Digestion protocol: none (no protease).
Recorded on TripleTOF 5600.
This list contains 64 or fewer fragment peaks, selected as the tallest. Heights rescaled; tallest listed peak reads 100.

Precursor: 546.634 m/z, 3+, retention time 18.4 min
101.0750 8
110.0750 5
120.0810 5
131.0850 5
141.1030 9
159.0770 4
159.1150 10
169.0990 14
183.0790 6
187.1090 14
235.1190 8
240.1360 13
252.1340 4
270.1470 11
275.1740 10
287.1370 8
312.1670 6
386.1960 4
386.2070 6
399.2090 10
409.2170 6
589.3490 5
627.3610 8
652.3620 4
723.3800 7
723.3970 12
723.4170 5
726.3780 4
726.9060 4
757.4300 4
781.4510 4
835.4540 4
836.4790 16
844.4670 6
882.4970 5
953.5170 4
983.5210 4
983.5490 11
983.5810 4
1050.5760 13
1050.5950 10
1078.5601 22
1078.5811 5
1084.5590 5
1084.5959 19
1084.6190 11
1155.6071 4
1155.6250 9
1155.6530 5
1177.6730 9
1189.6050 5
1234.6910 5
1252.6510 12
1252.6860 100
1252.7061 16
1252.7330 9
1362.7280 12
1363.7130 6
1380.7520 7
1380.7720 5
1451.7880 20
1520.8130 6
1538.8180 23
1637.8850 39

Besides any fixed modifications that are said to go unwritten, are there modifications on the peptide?
Nope.

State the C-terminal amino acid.
Glycine, G.

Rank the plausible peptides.
VSAQPATFLARSPHVG (very high, 99%)

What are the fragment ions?
312.1670 [y3+]; 409.2170 [y4+]; 652.3620 [y6+]; 723.3970 [y7+]; 836.4790 [y8+]; 983.5490 [y9+]; 1084.5959 [y10+]; 1155.6250 [y11+]; 1252.6860 [y12+]; 1380.7520 [y13+]; 1451.7880 [y14+]; 1538.8180 [y15+]; 187.1090 [b2+]; 386.2070 [b4+]; 1234.6910 [y12-H2O+]; 1362.7280 [y13-H2O+]; 1363.7130 [y13-NH3+]; 1520.8130 [y15-H2O+]; 169.0990 [b2-H2O+]; 240.1360 [b3-H2O+]; 723.3800 [b14-H2O++]; 159.1150 [a2+]; 1637.8850 [precursor+]; 131.0850 [internal-SA-CO]; 159.0770 [internal-SA]; 235.1190 [internal-PH]; 252.1340 [internal-PAT-H2O]; 270.1470 [internal-PAT]; 287.1370 [internal-SAQ]; 110.0750 [immonium H]; 120.0810 [immonium F]

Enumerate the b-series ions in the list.
b2 and b4.

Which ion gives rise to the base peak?
The peak at m/z 1252.6860 comes from y12+, that is, the last 12 residues (PATFLARSPHVG), charge 1+.

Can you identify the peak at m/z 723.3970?
m/z: 723.3970 | Ion: y7+ | Description: the last 7 residues (ARSPHVG), charge 1+